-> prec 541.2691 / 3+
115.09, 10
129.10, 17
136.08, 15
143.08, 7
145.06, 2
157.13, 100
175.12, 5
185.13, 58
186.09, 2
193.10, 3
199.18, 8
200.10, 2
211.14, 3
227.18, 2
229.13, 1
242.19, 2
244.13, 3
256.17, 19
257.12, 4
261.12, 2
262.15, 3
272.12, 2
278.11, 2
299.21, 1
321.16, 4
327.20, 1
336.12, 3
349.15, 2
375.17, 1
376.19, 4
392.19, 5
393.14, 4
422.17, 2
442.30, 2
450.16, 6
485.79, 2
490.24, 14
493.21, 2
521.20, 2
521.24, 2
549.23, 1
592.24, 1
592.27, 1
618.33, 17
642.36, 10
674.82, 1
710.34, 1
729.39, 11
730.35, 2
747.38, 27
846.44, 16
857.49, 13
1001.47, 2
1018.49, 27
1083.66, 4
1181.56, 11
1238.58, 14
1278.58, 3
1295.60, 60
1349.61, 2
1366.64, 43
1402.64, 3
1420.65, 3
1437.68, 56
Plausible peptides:
  ALAAGGYD(cam)VEKNNSR: 90%
Formula: C67H108N22O25
Calculated monoisotopic mass: 1620.7856 Da
Mass error: -0.1 ppm
Share of listed intensity explained: 84%
Bonds covered: 13 of 14
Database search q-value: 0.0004
Assignments:
mz,ion
175.12,y1
262.15,y2
376.19,y3
490.24,y4
618.33,y5
747.38,y6
846.44,y7
1018.49,y8
1181.56,y9
1238.58,y10
1295.60,y11
1366.64,y12
1437.68,y13
185.13,b2
256.17,b3
327.20,b4
730.35,y6-NH3
1001.47,y8-NH3
1278.58,y11-NH3
1349.61,y12-NH3
674.82,y12-H2O^2
1420.65,y13-NH3
710.34,y13-H2O^2
157.13,a2
299.21,a4
115.09,int(AA-CO)
143.08,int(AA)
186.09,int(AGG)
200.10,int(AAG)
244.13,int(D(cam)V-CO)
257.12,int(AAGG)
272.12,int(D(cam)V)
278.11,int(GGY)
336.12,int(YD(cam))
349.15,int(AGGY)
393.14,int(GYD(cam))
450.16,int(GGYD(cam))
136.08,Y immonium

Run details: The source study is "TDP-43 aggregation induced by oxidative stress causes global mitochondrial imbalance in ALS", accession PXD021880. The sample was taken from Mus musculus. Protease for the digest: trypsin. Acquisition was done on Q Exactive HF. These are deconvoluted peaks, so an ion of higher charge, the precursor included, can appear at its 1+ m/z.